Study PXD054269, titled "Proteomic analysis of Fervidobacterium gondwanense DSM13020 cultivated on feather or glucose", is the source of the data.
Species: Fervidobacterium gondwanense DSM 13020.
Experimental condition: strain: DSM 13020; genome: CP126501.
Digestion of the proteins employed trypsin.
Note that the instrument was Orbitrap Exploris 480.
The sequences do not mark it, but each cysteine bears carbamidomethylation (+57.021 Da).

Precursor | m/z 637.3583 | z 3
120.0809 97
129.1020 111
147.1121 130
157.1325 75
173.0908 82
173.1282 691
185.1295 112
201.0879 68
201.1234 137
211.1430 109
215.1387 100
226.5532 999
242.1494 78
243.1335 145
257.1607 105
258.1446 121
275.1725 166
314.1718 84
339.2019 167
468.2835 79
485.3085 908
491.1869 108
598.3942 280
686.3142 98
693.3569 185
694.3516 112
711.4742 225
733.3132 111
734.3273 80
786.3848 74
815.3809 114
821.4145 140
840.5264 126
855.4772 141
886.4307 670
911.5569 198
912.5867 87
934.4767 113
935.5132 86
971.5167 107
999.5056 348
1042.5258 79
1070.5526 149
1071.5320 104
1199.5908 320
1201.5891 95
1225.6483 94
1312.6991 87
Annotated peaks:
* 147.1121 = y1
* 275.1725 = y2
* 485.3085 = y4
* 598.3942 = y5
* 711.4742 = y6
* 840.5264 = y7
* 911.5569 = y8
* 855.4772 = y15++
* 201.1234 = b2
* 815.3809 = b7
* 886.4307 = b8
* 999.5056 = b9
* 1070.5526 = b10
* 1199.5908 = b11
* 1312.6991 = b12
* 129.1020 = y1-H2O
* 257.1607 = y2-H2O
* 258.1446 = y2-NH3
* 468.2835 = y4-NH3
* 173.1282 = a2
* 971.5167 = a9
* 157.1325 = internal-AL-CO
* 173.0908 = internal-EA-CO
* 185.1295 = internal-AL
* 201.0879 = internal-EA
* 211.1430 = internal-LP
* 215.1387 = internal-EL-CO
* 242.1494 = internal-LQ
* 243.1335 = internal-EL
* 314.1718 = internal-LAE
* 339.2019 = internal-PLQ
Possible sequences:
1. TVEEREAALAELLPLQK - 99%
Modifications: none | Molecular formula: C84H144N22O28 | Theoretical neutral mass: 1909.0520 Da | Share of listed intensity explained: 70% | Bonds covered: 10 of 16 | Residues whose order the peaks leave open: T1-V2, E3-A7, P14-L15